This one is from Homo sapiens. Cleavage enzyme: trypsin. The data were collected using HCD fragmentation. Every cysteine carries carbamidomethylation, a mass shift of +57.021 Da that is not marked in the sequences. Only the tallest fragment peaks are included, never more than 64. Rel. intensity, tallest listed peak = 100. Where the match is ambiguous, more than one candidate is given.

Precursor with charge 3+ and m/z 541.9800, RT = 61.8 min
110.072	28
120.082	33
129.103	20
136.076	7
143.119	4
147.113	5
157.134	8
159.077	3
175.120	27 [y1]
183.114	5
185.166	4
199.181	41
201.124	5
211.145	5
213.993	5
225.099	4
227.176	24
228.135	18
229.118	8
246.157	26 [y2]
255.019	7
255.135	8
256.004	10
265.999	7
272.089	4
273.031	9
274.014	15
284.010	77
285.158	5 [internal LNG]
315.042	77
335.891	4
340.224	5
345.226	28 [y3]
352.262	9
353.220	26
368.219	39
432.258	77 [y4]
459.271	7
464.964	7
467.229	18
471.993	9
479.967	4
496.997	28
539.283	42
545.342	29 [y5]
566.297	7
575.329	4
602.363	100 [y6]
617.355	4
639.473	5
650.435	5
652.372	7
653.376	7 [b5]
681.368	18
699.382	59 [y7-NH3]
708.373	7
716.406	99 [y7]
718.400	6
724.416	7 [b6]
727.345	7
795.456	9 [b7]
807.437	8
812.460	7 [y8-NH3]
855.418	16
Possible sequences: {"[Acetyl]-RPLMLAALNGLSVAR": 0.90}
Elemental formula: C71H126N22O19S
Precursor error: -6.7 ppm
Matched intensity: 40%
Backbone bonds with an ion: 10 of 14
Organism: Homo sapiens
Observed mass: 1622.918 Da
Residues the ladder does not order: R1-L5